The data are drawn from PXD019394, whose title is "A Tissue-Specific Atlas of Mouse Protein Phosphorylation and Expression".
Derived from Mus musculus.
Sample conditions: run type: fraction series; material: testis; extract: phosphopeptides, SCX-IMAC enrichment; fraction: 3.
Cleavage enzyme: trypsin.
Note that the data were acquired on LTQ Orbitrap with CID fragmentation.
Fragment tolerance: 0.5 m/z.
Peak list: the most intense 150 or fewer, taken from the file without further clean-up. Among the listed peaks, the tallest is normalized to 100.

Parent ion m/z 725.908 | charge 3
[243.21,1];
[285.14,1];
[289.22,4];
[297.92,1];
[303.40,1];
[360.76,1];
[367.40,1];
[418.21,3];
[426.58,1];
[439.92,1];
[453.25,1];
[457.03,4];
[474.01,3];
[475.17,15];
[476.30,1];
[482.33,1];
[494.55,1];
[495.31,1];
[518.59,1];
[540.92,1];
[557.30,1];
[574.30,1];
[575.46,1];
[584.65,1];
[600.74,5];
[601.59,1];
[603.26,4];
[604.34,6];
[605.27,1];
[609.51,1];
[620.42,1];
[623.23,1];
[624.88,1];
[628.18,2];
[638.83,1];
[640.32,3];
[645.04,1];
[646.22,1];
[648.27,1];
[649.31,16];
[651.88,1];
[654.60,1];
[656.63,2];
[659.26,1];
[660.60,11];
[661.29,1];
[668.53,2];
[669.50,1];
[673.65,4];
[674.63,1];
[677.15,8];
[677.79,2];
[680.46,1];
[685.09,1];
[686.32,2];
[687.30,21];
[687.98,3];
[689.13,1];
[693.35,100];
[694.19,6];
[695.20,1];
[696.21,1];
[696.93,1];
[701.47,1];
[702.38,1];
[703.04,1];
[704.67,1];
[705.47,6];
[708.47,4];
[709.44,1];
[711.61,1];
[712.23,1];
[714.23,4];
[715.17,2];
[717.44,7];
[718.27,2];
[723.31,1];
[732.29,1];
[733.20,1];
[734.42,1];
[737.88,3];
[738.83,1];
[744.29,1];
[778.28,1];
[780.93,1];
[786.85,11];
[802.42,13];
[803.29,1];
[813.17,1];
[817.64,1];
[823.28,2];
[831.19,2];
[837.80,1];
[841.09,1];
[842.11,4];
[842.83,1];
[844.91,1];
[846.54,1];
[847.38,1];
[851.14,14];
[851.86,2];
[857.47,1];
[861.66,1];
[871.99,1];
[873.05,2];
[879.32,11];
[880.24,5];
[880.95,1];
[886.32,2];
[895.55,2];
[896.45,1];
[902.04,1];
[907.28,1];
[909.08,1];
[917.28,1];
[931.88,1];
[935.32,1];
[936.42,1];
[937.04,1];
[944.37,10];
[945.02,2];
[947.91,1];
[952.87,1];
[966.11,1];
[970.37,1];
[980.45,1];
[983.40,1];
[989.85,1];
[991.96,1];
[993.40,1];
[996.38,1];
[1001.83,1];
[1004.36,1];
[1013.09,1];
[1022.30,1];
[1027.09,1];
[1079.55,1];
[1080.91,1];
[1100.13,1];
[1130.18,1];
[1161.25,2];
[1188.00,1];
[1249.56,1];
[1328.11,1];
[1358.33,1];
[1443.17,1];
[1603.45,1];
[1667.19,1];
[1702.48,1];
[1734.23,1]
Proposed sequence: IAC[Carbamidomethyl]EEEFS[Phospho]DS[Phospho]DEEGEGGR (99%)
Modifications: carbamidomethylation on C3, phosphorylation on S8 and phosphorylation on S10; Chemical formula: C79H120N22O44P2S; Theoretical neutral mass: 2174.7025 Da; Share of listed intensity explained: 55%; Bond coverage: 8 of 17; From protein: Histone deacetylase 1 (Hdac1, O09106); Residues: 414-431; Neutral mass: 2174.702 Da; Order not fixed by the main ion series: I1-E4, E6-F7, S8-D9, S10-E12, G16-R18
Fragment matches: y3+ (289.22); y4+ (418.21); y5+ (475.17); y5+ M+1 (476.30); b5+ (603.26); y6+ (604.34); y6+ M+1 (605.27); y11-H2O++ (640.32); y11++ (649.31); prec-H3PO4+++ (693.35); b12-H3PO4++ (737.88); b12++ (786.85); b13-H3PO4++ (802.42); b13++ (851.14); y14++ (851.86); b7+ (879.32); b7+ M+1 (880.24); b15-H3PO4++ (895.55); b15++ (944.37); b9+ (1161.25)